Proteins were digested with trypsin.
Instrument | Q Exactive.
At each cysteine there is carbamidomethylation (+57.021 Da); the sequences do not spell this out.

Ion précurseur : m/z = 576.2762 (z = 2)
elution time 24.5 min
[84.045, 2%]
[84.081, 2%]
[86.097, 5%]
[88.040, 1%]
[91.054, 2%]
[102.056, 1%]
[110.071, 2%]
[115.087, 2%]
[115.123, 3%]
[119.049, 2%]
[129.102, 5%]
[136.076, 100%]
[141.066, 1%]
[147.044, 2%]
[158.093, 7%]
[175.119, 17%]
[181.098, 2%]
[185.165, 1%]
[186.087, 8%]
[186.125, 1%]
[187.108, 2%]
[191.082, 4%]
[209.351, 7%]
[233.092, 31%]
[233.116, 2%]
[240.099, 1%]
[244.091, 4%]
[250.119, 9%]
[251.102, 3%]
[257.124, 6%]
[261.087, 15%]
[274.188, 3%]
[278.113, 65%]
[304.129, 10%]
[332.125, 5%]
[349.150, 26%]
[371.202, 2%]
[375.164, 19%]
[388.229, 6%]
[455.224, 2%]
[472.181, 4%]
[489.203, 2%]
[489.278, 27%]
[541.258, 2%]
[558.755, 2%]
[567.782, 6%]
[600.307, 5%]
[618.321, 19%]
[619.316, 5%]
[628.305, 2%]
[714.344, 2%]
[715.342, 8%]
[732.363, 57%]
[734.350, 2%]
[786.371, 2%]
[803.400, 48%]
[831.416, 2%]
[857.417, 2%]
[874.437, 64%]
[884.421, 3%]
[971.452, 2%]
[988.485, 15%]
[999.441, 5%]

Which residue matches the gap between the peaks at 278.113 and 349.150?
A residue mass of 71.037, that of alanine (A), matches the observed gap of 71.037.

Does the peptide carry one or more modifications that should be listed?
None.

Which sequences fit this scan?
YNAANETNVR
Posterior probability: 99%

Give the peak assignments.
m/z 84.045: imm E-H2O
m/z 102.056: imm E
m/z 136.076: imm Y
m/z 158.093: y1-NH3
m/z 175.119: y1
m/z 186.087: internal-NA
m/z 244.091: internal-NE
m/z 250.119: a2
m/z 257.124: internal-NAA
m/z 261.087: b2-NH3
m/z 274.188: y2
m/z 278.113: b2
m/z 332.125: b3-NH3
m/z 349.150: b3
m/z 371.202: y3-NH3
m/z 388.229: y3
m/z 489.278: y4
m/z 600.307: y5-H2O
m/z 618.321: y5
m/z 715.342: y6-NH3
m/z 732.363: y6
m/z 786.371: y7-NH3
m/z 803.400: y7
m/z 857.417: y8-NH3
m/z 874.437: y8
m/z 971.452: y9-NH3
m/z 988.485: y9

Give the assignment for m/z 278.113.
The peak at m/z 278.113 is b2: the first 2 residues (YN), charge 1+.

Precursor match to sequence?
The error is +1.0 ppm relative to the theoretical m/z of 576.2756.

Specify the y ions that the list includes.
y1, y2, y3, y4, y5, y6, y7, y8 and y9.